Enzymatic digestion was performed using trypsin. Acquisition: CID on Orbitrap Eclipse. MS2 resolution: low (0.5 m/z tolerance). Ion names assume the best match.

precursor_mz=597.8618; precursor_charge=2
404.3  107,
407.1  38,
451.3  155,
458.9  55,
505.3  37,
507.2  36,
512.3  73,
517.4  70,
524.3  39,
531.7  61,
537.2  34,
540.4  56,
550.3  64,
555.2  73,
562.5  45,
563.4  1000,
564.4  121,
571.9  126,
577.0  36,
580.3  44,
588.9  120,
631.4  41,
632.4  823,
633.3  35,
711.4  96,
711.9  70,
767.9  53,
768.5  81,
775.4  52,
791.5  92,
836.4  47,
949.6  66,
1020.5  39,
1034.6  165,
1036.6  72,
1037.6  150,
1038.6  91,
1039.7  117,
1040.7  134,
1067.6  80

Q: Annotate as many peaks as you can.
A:
563.4,y(5)
791.5,y(7)
404.3,b(1)
517.4,b(2)
632.4,b(3)
836.4,b(5)
949.6,b(6)
1020.5,b(7)
588.9,parent-18(2+)
564.4,y(5) 13C
633.3,b(3) 13C

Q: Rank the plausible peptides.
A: (+304.21)-VIDFGIAR
Conf.: almost certain, 99%

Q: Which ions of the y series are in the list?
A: y5 and y7.